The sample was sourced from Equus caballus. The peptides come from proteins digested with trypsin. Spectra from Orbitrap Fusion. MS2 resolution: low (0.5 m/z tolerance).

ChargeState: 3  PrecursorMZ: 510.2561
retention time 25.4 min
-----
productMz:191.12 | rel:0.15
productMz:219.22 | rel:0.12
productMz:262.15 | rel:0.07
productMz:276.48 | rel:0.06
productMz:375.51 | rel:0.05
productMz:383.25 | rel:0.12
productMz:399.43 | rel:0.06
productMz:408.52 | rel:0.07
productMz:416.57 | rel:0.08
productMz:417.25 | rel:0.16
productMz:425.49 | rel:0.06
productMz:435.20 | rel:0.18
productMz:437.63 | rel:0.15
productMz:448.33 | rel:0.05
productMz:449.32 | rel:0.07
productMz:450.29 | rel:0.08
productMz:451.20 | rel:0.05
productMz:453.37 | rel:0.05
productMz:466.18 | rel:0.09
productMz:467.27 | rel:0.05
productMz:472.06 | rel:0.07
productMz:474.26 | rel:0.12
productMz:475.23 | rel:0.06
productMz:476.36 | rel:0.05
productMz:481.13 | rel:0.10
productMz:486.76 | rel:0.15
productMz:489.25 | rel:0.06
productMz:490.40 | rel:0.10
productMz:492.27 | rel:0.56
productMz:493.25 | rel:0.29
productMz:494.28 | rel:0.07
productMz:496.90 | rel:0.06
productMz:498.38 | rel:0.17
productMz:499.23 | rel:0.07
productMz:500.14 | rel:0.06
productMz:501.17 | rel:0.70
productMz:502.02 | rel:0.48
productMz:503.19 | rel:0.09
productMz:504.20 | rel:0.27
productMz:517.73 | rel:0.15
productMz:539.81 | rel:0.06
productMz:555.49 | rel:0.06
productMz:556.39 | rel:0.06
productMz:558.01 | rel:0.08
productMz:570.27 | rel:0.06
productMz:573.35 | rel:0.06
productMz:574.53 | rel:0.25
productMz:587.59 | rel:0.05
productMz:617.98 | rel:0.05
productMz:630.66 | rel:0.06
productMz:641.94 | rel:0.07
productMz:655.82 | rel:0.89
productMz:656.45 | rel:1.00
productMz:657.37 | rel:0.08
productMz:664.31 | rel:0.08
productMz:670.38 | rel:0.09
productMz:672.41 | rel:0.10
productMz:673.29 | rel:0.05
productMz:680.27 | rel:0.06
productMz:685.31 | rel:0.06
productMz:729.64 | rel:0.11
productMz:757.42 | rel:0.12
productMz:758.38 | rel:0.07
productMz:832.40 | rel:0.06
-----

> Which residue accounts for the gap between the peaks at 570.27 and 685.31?
Subtraction gives 115.04, which matches the residue mass of aspartate (D) (115.03).

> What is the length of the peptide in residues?
Peptide length = 12 residues.

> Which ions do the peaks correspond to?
{"a2": 191.12, "b2": 219.22, "y9+++": 383.25, "y10+++": 437.63, "y7++": 449.32, "y11+++": 486.76, "y8++": 517.73, "y4": 570.27, "y9++": 574.53, "y10++": 655.82, "y5": 685.31, "y11++": 729.64}

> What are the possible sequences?
AFYLHVLDEEHR
Confidence in the match: 99%
Next best: none in contention